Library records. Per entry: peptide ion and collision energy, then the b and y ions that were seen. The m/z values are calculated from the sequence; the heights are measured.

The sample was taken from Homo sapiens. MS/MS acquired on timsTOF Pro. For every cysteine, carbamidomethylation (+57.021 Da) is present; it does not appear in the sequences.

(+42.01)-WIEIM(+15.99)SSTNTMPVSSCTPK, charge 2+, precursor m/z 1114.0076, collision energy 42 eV
679.308 333 y6
818.375 374 b6
905.407 251 b7
1120.498 999 b9
1322.608 265 y12
1449.639 292 b12

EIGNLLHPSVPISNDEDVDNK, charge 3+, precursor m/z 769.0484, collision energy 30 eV
243.134 598 b2
261.156 302 y2
376.183 239 y3
414.198 188 b4
474.699 373 y8++
475.251 259 y4
481.259 253 b9++
518.215 134 y9++
527.282 100 b5
530.793 330 b10++
579.319 361 b11++
590.278 222 y5
623.283 999 y11++
640.366 191 b6
672.818 333 y12++
679.377 430 b13++
719.321 370 y6
736.399 310 b14++
764.860 396 y14++
777.425 162 b7
793.912 111 b15++
833.389 313 y15++
834.348 134 y7
889.931 219 y16++
915.947 293 b17++
946.473 140 y17++
948.391 188 y8
961.510 114 b9
1022.995 194 b19++
1032.006 390 y19++
1035.422 854 y9
1060.579 168 b10
1088.548 282 y20++
1148.507 145 y10
1245.559 105 y11
1357.747 222 b13

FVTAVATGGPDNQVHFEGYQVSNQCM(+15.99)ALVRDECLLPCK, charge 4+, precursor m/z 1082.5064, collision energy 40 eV
404.196 631 y3
419.229 659 b4
518.297 737 b5
589.334 574 b6
690.382 531 b7
747.404 234 b8
804.425 503 b9
885.926 588 b17++
1016.505 999 b11
1059.998 383 b20++
1105.015 446 y18++

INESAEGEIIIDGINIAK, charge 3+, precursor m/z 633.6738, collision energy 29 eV
422.250 318 y8++
478.792 517 y9++
615.382 217 y6
730.409 566 y7
843.493 999 y8
943.437 84 b9
956.578 157 y9
1056.521 251 b10

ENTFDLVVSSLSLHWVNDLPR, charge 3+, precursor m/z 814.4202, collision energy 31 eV
607.236 699 b5
811.936 815 y14++
819.388 495 b7
861.470 951 y15++
918.012 427 y16++
975.526 960 y17++
1029.002 795 b18++
1036.532 504 y8
1049.060 999 y18++

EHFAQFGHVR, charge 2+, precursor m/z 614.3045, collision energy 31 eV
267.109 334 b2
411.246 100 y3
414.177 505 b3
468.268 217 y4
485.214 141 b4
613.273 163 b5
615.336 244 y5
743.395 290 y6
814.432 448 y7
961.500 999 y8
1098.559 95 y9

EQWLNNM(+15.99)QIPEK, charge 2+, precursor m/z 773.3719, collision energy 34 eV
258.108 415 b2
373.208 339 y3
444.188 999 b3
486.292 229 y4
557.272 500 b4
614.351 127 y5
671.315 116 b5
761.386 212 y6
875.429 282 y7
932.393 28 b7
989.472 223 y8
1060.452 282 b8
1102.556 164 y9
1173.536 90 b9
1288.635 245 y10
1399.631 121 b11

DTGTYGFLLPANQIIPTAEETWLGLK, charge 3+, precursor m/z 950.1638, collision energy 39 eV
317.218 308 y3
375.151 766 b4
622.830 999 y11++
679.372 308 y12++
855.388 766 b8
968.472 547 b9
1046.552 431 y9
1244.652 349 y11
1250.605 465 b12
1378.664 404 b13
1491.748 506 b14

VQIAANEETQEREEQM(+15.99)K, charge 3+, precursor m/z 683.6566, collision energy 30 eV
228.134 165 b2
294.148 176 y2
341.218 154 b3
412.255 86 b4
418.700 236 y6++
422.207 146 y3
483.221 119 y7++
483.293 128 b5
547.251 170 y8++
597.775 182 y9++
662.296 176 y10++
680.292 141 y5
685.339 70 b12++
726.817 132 y11++
783.839 149 y12++
819.357 94 y13++
836.393 113 y6
854.876 999 y14++
855.421 17 b8
911.418 542 y15++
965.436 136 y7
975.447 94 y16++
1093.494 33 y8
1194.542 35 y9
1323.584 159 y10

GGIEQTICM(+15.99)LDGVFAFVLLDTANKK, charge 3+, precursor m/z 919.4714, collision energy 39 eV
228.134 999 b3
357.177 594 b4
395.227 731 y7++
460.288 503 y4
485.235 627 b5
561.336 522 y5
586.283 464 b6
676.362 901 y6
699.367 575 b7
789.446 353 y7
819.448 594 y15++
859.398 144 b8
902.531 464 y8
1029.524 627 y18++
1086.066 685 y19++
1119.517 346 b10
1219.704 157 y11

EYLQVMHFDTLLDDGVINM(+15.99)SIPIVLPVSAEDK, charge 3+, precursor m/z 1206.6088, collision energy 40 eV
745.373 592 y7
814.932 999 y15++
858.457 437 y8
871.474 630 y16++
938.943 931 b16++
949.519 834 y18++
1126.024 466 b19++
1167.662 737 y11
1169.540 815 b20++
1226.082 679 b21++
1331.151 902 b23++

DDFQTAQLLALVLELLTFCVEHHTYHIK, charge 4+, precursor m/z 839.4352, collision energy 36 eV
331.187 452 y5++
378.130 300 b3
397.256 342 y3
506.188 300 b4
607.236 500 b5
661.367 294 y5
678.273 210 b6
786.375 558 y12++
806.332 195 b7
842.917 773 y13++
899.459 400 y14++
963.980 999 y15++
1020.522 479 y16++
1032.500 431 b9
1070.056 636 y17++
1103.537 131 b10
1126.599 436 y18++
1162.117 289 y19++
1216.621 400 b11

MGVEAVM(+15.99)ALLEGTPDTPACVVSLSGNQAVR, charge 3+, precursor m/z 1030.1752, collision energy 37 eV
345.224 485 y3
515.786 382 y10++
565.320 510 y11++
587.326 341 y5
644.347 732 y6
645.335 341 y12++
729.380 304 y14++
731.379 999 y7
734.321 423 b7
805.358 275 b8
844.464 300 y8
885.944 214 y17++
918.442 674 b9
931.496 267 y9
964.978 518 y19++
1029.500 263 y20++
1030.564 173 y10
1031.526 284 b10
1086.042 275 y21++
1160.569 321 b11
1217.590 312 b12
1318.638 308 b13